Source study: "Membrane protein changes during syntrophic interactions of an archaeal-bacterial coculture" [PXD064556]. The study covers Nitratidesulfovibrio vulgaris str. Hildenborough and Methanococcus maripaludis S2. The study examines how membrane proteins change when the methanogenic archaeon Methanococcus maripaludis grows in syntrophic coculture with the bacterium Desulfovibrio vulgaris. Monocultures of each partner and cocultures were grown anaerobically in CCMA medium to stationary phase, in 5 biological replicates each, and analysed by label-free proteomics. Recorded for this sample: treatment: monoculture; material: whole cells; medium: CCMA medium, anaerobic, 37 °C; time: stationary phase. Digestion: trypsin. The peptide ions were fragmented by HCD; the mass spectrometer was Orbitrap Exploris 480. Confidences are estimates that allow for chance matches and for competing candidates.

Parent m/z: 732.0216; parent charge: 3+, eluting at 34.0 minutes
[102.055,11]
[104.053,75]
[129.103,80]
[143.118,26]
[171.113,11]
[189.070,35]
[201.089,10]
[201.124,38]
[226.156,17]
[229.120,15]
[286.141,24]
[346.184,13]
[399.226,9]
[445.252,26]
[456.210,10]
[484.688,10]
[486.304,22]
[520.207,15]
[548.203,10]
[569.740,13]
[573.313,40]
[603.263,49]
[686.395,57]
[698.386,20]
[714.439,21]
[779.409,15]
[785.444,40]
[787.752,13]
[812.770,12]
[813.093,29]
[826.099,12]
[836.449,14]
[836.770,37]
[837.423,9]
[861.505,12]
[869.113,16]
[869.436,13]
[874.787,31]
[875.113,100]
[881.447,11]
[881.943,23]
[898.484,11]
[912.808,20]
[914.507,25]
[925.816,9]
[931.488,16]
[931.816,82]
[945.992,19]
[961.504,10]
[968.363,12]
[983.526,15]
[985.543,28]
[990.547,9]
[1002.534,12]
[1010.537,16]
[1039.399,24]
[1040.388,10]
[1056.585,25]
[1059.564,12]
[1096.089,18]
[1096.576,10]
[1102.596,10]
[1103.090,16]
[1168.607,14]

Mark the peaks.
m/z 102.055: imm(E)
m/z 104.053: imm(M)
m/z 346.184: y3
m/z 445.252: y4
m/z 520.207: a5
m/z 548.203: b5
m/z 573.313: y5
m/z 686.395: y6
m/z 914.507: y8
m/z 968.363: b8
m/z 985.543: y9
m/z 1039.399: b9
m/z 1056.585: y10

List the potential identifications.
ADDM[Oxidation]VYQEAVAAEVIQVNGR
Assignment confidence: confident
Probable second peptide in the scan: DIGLIIHMSAGTSISPDPNKK (3+, m/z 732.06): b2 229.120, b3 286.141, b4 399.226, y4 486.304, y6 698.386